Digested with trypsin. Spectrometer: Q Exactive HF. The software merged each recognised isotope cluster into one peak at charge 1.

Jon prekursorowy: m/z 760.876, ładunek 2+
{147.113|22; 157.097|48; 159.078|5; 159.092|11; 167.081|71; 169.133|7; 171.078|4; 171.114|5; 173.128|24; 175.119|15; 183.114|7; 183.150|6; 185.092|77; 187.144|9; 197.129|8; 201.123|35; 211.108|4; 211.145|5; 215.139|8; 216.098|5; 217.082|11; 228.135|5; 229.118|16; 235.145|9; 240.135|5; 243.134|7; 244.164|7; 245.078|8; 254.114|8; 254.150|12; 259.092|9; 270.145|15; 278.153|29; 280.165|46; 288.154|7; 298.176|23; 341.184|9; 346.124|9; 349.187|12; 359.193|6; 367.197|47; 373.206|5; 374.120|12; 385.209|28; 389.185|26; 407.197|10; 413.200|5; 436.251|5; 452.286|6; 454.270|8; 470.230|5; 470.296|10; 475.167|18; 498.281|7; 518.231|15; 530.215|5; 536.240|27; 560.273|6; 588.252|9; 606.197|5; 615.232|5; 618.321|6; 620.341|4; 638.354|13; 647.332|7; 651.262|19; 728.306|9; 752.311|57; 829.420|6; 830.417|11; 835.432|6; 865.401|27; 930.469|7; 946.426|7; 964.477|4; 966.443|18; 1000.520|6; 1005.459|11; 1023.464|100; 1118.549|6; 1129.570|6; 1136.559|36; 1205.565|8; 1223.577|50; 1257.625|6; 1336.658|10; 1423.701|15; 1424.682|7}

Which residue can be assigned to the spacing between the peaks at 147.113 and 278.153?
A gap of 131.040 fits methionine (M), residue mass 131.040.

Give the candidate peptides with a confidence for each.
PSLSLGTITDEEMK
Estimated confidence: very high

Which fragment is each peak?
147.11: y1
278.15: y2
407.20: y3
536.24: y4
651.26: y5
752.31: y6
865.40: y7
966.44: y8
1023.46: y9
1136.56: y10
1223.58: y11
1336.66: y12
1423.70: y13
185.09: b2
298.18: b3
385.21: b4
389.19: y3-H2O
518.23: y4-H2O
1005.46: y9-H2O
1118.55: y10-H2O
560.27: y10-NH3++
1205.57: y11-H2O
167.08: b2-H2O
280.17: b3-H2O
367.20: b4-H2O
638.35: b7-H2O
157.10: a2
159.08: GT internal
171.11: LG internal
173.13: SL-CO internal
183.11: SL-H2O internal
187.14: TI-CO internal
197.13: TI-H2O internal
201.12: SL internal
215.14: TI internal
217.08: TD internal
245.08: DE internal
259.09: EE internal
270.15: SLS-H2O internal
288.15: SLS internal
346.12: TDE internal
359.19: SLGT internal
373.21: GTIT internal
374.12: DEE internal
475.17: TDEE internal

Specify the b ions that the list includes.
b2, b3 and b4.

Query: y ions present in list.
y1, y2, y3, y4, y5, y6, y7, y8, y9, y10, y11, y12 and y13.